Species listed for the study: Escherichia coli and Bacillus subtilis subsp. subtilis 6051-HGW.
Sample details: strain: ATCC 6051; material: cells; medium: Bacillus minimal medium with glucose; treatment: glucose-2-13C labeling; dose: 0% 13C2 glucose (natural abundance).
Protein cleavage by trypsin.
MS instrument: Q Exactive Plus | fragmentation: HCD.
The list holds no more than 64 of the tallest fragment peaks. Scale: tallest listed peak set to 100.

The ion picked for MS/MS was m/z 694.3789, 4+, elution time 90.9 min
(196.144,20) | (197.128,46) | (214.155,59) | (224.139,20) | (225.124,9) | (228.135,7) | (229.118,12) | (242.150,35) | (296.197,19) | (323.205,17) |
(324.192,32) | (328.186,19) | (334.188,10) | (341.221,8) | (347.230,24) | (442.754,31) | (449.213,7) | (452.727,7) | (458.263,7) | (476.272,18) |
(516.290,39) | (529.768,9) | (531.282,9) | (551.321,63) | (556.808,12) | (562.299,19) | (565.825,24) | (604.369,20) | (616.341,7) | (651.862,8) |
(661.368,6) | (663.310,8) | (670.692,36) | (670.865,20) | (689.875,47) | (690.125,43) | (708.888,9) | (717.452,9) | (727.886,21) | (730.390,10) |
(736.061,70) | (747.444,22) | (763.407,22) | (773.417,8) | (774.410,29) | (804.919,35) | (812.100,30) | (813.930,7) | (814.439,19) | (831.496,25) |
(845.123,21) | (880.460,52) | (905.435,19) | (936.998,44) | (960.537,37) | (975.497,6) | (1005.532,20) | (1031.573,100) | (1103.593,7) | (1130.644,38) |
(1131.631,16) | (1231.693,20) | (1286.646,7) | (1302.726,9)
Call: QLVLDPVHIDVENATVAENIKESIK
Confidence: possible
Other possibilities: QLVLDPVHIDVENATVAENIKESLK (possible)
Matched peaks, assuming the first:
- internal PV, 197.128
- a2+, 214.155
- b2-H2O+, 224.139
- b2-NH3+, 225.124
- internal NI, 228.135
- internal LD, 229.118
- b2+, 242.150
- b3-H2O+, 323.205
- b3-NH3+, 324.192
- internal VLD, 328.186
- internal PVH, 334.188
- b3+, 341.221
- y3+, 347.230
- b8-H2O++, 442.754
- internal DPVH, 449.213
- y4-H2O+, 458.263
- y4+, 476.272
- y9++, 516.290
- b5-H2O+, 551.321
- b10-H2O++, 556.808
- internal PVHID, 562.299
- y10++, 565.825
- y5+, 604.369
- y11++, 616.341
- y12++, 651.862
- internal PVHIDV, 661.368
- y18+++, 670.692
- b12-H2O++, 670.865
- prec-H2O++++, 689.875
- prec-NH3++++, 690.125
- y13++, 708.888
- y6+, 717.452
- b13-H2O++, 727.886
- y20+++, 736.061
- b7-H2O+, 747.444
- b14-H2O++, 763.407
- y14++, 773.417
- y21+++, 774.410
- y22+++, 812.100
- b15-H2O++, 813.930
- y15-NH3++, 814.439
- y7+, 831.496
- y23+++, 845.123
- y16++, 880.460
- y17++, 936.998
- y8+, 960.537
- y18++, 1005.532
- y9+, 1031.573
- y20++, 1103.593
- y10+, 1130.644
- y11+, 1231.693
- y12+, 1302.726